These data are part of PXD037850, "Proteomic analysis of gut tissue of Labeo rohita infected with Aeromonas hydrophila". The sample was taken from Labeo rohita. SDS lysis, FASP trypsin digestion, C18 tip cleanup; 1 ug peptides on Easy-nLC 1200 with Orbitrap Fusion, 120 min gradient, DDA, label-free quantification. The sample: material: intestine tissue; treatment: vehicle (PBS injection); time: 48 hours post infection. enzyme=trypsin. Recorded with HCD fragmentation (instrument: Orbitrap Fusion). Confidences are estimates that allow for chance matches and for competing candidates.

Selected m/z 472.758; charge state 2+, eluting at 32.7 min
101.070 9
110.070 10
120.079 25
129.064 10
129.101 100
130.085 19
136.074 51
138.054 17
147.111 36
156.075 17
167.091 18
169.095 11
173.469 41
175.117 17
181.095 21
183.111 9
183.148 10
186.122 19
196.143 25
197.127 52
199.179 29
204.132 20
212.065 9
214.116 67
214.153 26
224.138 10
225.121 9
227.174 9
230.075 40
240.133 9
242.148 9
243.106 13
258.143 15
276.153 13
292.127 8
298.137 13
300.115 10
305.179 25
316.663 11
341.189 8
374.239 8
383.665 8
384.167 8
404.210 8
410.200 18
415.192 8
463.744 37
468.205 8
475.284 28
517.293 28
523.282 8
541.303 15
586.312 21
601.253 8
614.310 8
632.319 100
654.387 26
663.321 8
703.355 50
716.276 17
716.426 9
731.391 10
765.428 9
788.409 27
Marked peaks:
ion	m/z
y1	147.111
y2	276.153
y3	404.210
y4	517.293
y5	632.319
y5(2+)	316.663
y6	703.355
b2	242.148
y1-18	129.101
y1-17	130.085
y2-18	258.143
y5-18	614.310
b2-18	224.138
b2-17	225.121
b4-18	410.200
b5-18	523.282
a1	101.070
a2	214.153
p-18(2+)	463.744
Best match: QIADLQEK, probability 0.99
Modifications: none
Formula: C40H69N11O15
Share of listed intensity explained: 38%
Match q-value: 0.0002
Residues whose order the peaks leave open: Q1-I2